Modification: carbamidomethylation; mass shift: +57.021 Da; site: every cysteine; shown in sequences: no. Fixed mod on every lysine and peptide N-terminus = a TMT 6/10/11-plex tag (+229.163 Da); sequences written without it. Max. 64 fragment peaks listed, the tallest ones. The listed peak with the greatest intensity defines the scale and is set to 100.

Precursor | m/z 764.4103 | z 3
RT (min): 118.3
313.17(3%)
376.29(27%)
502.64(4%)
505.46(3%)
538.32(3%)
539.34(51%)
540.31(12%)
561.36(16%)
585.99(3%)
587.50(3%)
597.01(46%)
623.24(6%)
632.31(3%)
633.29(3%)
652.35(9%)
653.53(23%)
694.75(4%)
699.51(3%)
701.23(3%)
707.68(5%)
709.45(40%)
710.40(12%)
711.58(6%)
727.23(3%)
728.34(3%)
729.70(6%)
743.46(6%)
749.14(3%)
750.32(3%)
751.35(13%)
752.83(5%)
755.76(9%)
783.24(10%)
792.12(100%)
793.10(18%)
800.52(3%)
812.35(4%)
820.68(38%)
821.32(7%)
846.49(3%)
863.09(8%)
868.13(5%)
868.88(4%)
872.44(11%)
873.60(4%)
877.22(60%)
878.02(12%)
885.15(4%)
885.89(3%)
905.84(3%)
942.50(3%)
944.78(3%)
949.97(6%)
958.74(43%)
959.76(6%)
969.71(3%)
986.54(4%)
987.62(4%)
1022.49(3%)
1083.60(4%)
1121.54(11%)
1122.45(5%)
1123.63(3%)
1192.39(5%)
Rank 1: LMNDM[Oxidation]TAVALNYGIYK
Conf.: toss-up
Lower-ranked matches: LM[Oxidation]NDMTAVALNYGIYK, toss-up
Taxon: Homo sapiens
Assignments (first sequence):
y1	376.29
y2	539.34
y2 M+1	540.31
b8 2+	561.36
y8 2+	585.99
b9 2+	597.01
y3	652.35
b10 2+	653.53
y4	709.45
b12 2+	792.12
b13 2+	820.68
y5	872.44
y5 M+1	873.60
b14 2+	877.22
b15 2+	958.74
y6	986.54
b7	1022.49
b8	1121.54
b8 M+1	1122.45

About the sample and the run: Species of origin: Homo sapiens. Conditions of this sample: fraction: 5. Enzymatic digestion was performed using trypsin. Acquisition details: instrument Orbitrap Fusion Lumos, fragmentation CID. Low-resolution MS/MS; allow 0.5 m/z on fragment masses.